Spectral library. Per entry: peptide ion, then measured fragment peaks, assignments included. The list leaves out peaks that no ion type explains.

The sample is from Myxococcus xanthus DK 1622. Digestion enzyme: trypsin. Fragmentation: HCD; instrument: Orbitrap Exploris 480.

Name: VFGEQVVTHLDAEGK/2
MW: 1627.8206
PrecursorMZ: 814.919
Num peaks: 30
258.107 11 int EQ
304.167 20 b3
315.128 18 int GEQ
333.177 13 y3
334.138 11 int FGE
404.214 31 y4
405.211 13 a4
433.211 18 b4
519.241 30 y5
561.267 35 b5
590.306 16 y11-NH3++
598.814 16 y11++
632.329 29 y6
660.331 36 b6
663.338 17 y12++
683.337 67 y13-NH3++
691.849 71 y13++
759.398 11 b7
765.383 53 y14++
769.382 45 y7
805.908 24 parent-H2O++
870.432 79 y8
969.501 100 y9
997.505 13 b9
1068.568 54 y10
1179.602 22 y11-NH3
1196.627 35 y11
1225.621 19 b11
1382.698 49 y13
1425.707 24 b13
Posterior probability: 0.99

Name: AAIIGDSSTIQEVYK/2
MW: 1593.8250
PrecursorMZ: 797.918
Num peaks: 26
256.166 62 b3
286.141 4 int IGD
310.176 10 y2
341.254 7 a4
369.250 8 b4
373.172 3 int IGDS
398.274 3 a5
399.226 2 int IIGD
409.245 5 y3
426.273 2 b5
538.289 6 y4
628.323 2 b7
648.332 2 y5-H2O
649.322 3 y5-NH3
661.336 3 y12-H2O++
666.348 13 y5
670.339 8 y12++
779.432 7 y6
788.910 3 parent-H2O++
880.475 11 y7
967.508 15 y8
1054.541 20 y9
1169.569 22 y10
1209.557 5 y11-NH3
1226.591 100 y11
1339.676 37 y12
Posterior probability: 0.99

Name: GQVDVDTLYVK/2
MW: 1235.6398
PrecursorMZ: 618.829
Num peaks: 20
268.128 5 b3-NH3
285.156 15 b3
378.201 2 int TLY
383.156 7 b4-NH3
400.183 8 b4
409.245 22 y3
431.178 5 int DVDT
482.224 3 b5-NH3
493.229 6 int DTLY
499.250 3 b5
522.330 7 y4
581.311 5 y10-H2O++
610.319 3 parent-NH3++
623.377 18 y5
738.403 40 y6
837.472 34 y7
934.488 3 y8-H2O
952.499 100 y8
1033.557 2 y9-H2O
1051.568 87 y9
Posterior probability: 0.99